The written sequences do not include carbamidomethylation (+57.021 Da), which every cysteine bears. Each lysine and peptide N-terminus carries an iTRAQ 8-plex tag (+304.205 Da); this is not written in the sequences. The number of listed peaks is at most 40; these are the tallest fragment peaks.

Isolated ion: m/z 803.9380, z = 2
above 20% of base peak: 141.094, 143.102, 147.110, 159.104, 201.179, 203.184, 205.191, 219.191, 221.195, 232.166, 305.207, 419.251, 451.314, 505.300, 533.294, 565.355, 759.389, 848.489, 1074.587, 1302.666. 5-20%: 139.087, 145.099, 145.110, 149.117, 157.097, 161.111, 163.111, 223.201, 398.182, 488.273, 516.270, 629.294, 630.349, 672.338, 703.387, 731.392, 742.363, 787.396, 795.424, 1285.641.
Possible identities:
* NNPEPWNK [confident]
Calculated monoisotopic mass: 1605.8725 Da
Precursor mass error: -6.9 ppm
Explained intensity: 46%
Backbone bonds with an ion: 6 of 7
Neutral mass: 1605.861 Da
Fragment annotation: 533.294 -> b(2), 419.251 -> b(1), 848.489 -> y(4), 759.389 -> b(4), 451.314 -> y(1), 1074.587 -> y(6), 565.355 -> y(2), 505.300 -> a(2), 742.363 -> b(4)-NH3, 516.270 -> b(2)-NH3, 731.392 -> a(4), 630.349 -> b(3), 398.182 -> internal PWN, 795.424 -> p-NH3²⁺

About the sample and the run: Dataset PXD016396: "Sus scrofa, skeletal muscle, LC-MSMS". Species of origin: Sus scrofa domesticus. Experimental condition: run type: fraction series; strain: Duroc x Landrace x Large White crossbred; material: longissimus dorsi skeletal muscle; multiplexed diets: control (1.31% lysine), lysine deficiency (0.83% lysine), lysine rescue, pooled reference; fraction: 10. Proteins were subjected to digestion with trypsin. Fragmentation by HCD; spectra measured on Orbitrap Fusion.